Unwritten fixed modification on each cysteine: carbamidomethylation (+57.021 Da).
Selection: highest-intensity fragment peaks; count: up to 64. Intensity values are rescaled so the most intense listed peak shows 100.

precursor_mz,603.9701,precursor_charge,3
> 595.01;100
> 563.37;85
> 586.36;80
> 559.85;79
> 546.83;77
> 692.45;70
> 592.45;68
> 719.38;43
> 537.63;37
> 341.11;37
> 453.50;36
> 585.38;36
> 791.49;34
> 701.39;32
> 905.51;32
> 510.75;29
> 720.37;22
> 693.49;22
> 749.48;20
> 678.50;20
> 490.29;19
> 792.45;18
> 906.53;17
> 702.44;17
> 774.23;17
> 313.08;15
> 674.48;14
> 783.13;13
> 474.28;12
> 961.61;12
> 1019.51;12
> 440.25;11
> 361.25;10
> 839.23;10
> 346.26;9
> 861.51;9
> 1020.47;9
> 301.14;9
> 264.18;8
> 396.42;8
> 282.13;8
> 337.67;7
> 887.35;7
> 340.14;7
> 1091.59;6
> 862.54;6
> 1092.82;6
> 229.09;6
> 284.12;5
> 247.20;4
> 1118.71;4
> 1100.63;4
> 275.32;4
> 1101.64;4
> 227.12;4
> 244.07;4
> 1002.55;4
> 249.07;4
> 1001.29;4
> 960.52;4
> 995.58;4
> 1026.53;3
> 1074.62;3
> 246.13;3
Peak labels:
264.18: y2 +LK(+4.03)
563.37: y5 +PSD
282.13: y5^2
692.45: y6 +E
791.49: y7 +V
396.42: y7^2
905.51: y8 +N
1091.59: y9 +W
719.38: b6
1019.51: b8 +WN
1118.71: b9 +V
559.85: b9^2
774.23: b13^2
247.20: y2-17
361.25: y3-18
674.48: y6-18
1074.62: y9-17
346.26: b3-18
474.28: b4-18
701.39: b6-18
1002.55: b8-17
1100.63: b9-18
453.50: y8^2 or b7^2
693.49: y6 M+1
702.44: b6-18 M+1
720.37: b6 M+1
792.45: y7 M+1
906.53: y8 M+1
1020.47: b8 M+1
Match: EYAQNIWNVEPSDLK(+4.03)
Assignment confidence: highly likely
Precursor error: +0.1 ppm; Backbone bonds with an ion: 6 of 14; Organism: Homo sapiens; Precursor neutral mass: 1808.888 Da; Residues the ladder does not order: E1-I6, P11-D13, L14-K15

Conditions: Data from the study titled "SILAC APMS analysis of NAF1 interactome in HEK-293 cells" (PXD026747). Sample: Homo sapiens. The protein sample was treated with trypsin for digestion. These spectra were measured on LTQ Orbitrap Elite. MS2 resolution: low (0.5 m/z tolerance).